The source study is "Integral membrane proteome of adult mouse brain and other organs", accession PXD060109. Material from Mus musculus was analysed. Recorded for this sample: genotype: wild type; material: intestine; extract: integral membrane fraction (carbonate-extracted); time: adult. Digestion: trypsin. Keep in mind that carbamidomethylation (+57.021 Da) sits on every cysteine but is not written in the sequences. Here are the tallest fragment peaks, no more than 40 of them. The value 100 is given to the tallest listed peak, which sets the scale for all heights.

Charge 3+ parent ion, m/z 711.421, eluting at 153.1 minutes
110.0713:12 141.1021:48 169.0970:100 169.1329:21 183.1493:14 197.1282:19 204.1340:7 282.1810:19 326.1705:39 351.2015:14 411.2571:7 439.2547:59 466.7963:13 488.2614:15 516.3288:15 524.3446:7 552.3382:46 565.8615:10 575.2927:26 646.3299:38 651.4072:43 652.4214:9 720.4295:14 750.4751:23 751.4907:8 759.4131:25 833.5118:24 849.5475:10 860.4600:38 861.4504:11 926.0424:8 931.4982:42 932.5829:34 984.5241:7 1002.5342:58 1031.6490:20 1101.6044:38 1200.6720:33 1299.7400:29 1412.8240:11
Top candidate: APIPVELIVVVAATLASHFGK
Confidence: very high, 99%
Other possibilities: none found
Molecular formula: C101H166N24O26
Theoretical neutral mass: 2131.2405 Da
Intensity explained: 87%
Bond coverage: 15 of 20
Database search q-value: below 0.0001
Protein match: Sulfate transporter (Slc26a2, Q62273)
Protein positions: 331-351
Species: Mus musculus
Order taken from the database: A1-P2, P4-L7, G20-K21
Marked peaks:
169.10,b2
439.25,int. IPVE
1002.53,y10
141.10,a2
552.34,int. PVELI
651.41,int. PVELIV
931.50,y9
326.17,int. PVE
860.46,y8
1101.60,y11
646.33,y6
932.58,b9
1200.67,y12
1299.74,y13
575.29,y5
759.41,y7
833.51,b8
169.13,int. PV-CO
1031.65,b10
282.18,b3
197.13,int. PV
488.26,y4
351.20,y3
720.43,b7
110.07,imm. H
1412.82,y14
926.04,y18 2+
204.13,y2
984.52,y10-H2O